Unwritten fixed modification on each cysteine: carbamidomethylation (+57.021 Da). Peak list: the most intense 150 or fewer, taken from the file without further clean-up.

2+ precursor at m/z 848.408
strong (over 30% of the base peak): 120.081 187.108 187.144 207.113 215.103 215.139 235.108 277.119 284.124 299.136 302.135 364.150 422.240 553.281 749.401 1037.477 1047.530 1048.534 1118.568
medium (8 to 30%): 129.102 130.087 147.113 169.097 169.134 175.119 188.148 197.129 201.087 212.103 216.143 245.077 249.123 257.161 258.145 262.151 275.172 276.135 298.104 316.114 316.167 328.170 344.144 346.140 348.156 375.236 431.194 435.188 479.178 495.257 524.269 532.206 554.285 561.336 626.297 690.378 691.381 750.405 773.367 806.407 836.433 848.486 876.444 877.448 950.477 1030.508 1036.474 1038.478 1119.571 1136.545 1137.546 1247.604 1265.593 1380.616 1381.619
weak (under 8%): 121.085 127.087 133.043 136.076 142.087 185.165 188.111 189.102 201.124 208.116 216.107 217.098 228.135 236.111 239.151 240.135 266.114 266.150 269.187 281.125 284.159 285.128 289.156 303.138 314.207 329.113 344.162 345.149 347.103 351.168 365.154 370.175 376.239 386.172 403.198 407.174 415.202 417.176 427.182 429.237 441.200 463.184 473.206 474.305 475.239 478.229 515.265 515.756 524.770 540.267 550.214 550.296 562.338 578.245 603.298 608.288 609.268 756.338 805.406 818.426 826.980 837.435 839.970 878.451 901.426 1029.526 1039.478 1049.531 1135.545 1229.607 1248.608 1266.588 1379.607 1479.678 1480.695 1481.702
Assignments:
120.081,immonium F
121.085,immonium F isotope
129.102,y1-H2O
130.087,y1-NH3
147.113,y1
169.097,internal-AP
169.134,internal-PV-CO
187.108,a2
188.111,a2 isotope
197.129,internal-PV
201.087,internal-EA
207.113,internal-SF-CO
208.116,internal-SF-CO isotope
212.103,internal-PN
215.103,b2
216.107,b2 isotope
217.098,internal-SF-H2O
235.108,internal-SF
236.111,internal-SF isotope
249.123,internal-FE-CO
257.161,y2-H2O
258.145,y2-NH3
266.150,internal-SPV-H2O
275.172,y2
276.135,internal-FQ
277.119,internal-FE
281.125,internal-PNS-H2O
284.124,b3-H2O
284.159,internal-SPV
285.128,b3-H2O isotope
299.136,internal-PNS
302.135,b3
303.138,b3 isotope
328.170,internal-PVM
346.140,internal-SFE-H2O
348.156,internal-FEA
364.150,internal-SFE
365.154,internal-SFE isotope
370.175,internal-APNS
407.174,internal-MFQ
415.202,internal-SPVM
422.240,y3
431.194,b4-H2O
435.188,internal-SFEA
475.239,internal-PVMF
495.257,internal-PNSPV
515.265,y9-H2O^2
515.756,y9-NH3^2
524.269,y9^2
524.770,y9^2 isotope
553.281,y4
554.285,y4 isotope
578.245,b5
603.298,internal-PVMFQ
626.297,internal-PNSPVM
749.401,y6
750.405,y6 isotope
818.426,y7-H2O
836.433,y7
837.435,y7 isotope
950.477,y8
1029.526,y9-H2O
1030.508,y9-NH3
1047.530,y9
1048.534,y9 isotope
1049.531,y9 2nd isotope
1118.568,y10
1119.571,y10 isotope
1229.607,y11-H2O
1247.604,y11
1248.608,y11 isotope
Candidate sequences:
1) DVSFEAPNSPVMFQK (confident, 99%)
Formula: C76H114N18O24S | Theoretical neutral mass: 1694.7974 Da | Matched intensity: 64% | Backbone bonds with an ion: 12 of 14 | From protein: Protein-export protein SecB (secB, A0AAW4BE52) | Species: Vibrio anguillarum | Precursor neutral mass: 1694.801 Da
Probable second peptide in the scan: TLVDEVCADESVLSR (2+, m/z 846.91): y1 175.119, b2 215.139, y2 262.151, b3 314.207, y3 375.236, b4 429.237, y4 474.305, y5 561.336, y6 690.378, y7 805.406, y8 876.444, y9 1036.474, y10 1135.545, y12 1379.607

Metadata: Taxonomy: Vibrio anguillarum. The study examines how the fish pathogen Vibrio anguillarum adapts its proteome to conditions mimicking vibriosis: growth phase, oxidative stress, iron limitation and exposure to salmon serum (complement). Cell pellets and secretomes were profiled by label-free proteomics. Digestion was done with trypsin. Measured on Q Exactive (HCD).